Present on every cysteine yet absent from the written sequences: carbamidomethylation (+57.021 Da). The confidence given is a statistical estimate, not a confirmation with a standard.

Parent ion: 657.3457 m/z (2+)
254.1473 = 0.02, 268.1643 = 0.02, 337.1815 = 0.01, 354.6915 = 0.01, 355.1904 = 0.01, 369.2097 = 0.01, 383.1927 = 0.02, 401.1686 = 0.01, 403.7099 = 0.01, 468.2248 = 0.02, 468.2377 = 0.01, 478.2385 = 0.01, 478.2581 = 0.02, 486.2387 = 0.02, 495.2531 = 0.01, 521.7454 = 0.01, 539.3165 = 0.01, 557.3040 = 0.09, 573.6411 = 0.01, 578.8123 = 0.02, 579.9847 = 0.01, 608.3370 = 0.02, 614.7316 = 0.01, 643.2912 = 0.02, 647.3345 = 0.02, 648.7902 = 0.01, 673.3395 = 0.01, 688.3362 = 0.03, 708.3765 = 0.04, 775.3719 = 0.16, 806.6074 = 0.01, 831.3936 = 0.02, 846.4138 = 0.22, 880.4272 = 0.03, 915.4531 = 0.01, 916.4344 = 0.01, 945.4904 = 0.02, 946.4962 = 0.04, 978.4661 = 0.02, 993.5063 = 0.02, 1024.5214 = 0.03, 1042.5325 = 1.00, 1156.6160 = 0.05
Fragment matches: [(254.1473, "b3-H2O"), (268.1643, "int(PVA)"), (369.2097, "b4"), (383.1927, "int(PGVE)"), (486.2387, "int(PVASM)"), (539.3165, "b6"), (557.3040, "y5"), (608.3370, "b7-H2O"), (688.3362, "y6"), (775.3719, "y7"), (846.4138, "y8"), (945.4904, "y9"), (1024.5214, "y10-H2O"), (1042.5325, "y10")]
Putative peptide: GTIPVASMPGVER (99%)
Modified residues: none | Theoretical neutral mass: 1312.6809 Da | Precursor mass error: -3.1 ppm | Share of listed intensity explained: 76% | Bond coverage: 6 of 12 | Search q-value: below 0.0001 | Source protein: Delta-aminolevulinic acid dehydratase (CCNA_01409, A0A0H3C809) | Position in protein: 48-60 | Protein's organism: Caulobacter vibrioides

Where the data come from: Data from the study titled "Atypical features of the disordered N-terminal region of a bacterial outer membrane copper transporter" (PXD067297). Sample from Caulobacter vibrioides NA1000. Experimental condition: strain: NA1000; medium: PYE. The proteins had been digested by trypsin. Acquisition was done on timsTOF Pro.